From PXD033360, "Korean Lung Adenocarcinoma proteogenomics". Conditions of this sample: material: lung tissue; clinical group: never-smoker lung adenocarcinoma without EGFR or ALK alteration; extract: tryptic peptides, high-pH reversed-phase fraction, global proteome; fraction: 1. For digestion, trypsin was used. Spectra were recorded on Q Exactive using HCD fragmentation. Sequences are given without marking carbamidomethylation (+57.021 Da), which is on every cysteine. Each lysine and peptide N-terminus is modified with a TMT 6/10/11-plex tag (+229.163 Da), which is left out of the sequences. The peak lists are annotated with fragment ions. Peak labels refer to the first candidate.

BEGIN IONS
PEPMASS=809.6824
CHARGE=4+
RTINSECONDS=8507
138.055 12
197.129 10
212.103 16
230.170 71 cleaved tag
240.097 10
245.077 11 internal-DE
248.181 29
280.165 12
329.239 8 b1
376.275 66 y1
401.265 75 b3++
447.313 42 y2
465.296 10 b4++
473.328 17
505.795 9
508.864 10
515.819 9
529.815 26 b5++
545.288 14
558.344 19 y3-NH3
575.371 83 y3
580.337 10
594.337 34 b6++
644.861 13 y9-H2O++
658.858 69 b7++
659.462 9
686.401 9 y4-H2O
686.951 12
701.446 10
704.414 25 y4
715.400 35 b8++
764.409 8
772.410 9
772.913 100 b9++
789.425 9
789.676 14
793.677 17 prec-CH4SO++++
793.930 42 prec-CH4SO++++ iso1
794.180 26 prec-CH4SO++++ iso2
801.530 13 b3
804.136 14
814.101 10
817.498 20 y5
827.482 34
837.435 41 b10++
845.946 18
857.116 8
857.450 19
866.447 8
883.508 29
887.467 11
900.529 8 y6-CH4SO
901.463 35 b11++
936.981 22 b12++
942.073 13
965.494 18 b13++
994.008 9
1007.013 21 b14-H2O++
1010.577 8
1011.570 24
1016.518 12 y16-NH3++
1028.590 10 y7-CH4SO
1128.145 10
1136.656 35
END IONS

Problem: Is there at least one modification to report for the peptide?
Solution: Reportable modification: yes; oxidation on M17.

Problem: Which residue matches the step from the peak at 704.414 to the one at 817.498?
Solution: Observed 113.084, residue mass 113.084, matched to leucine or isoleucine (L/I).

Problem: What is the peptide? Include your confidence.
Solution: VKDQEEELDEQAGTIQM(ox)LEQAK
Probability correct: 0.99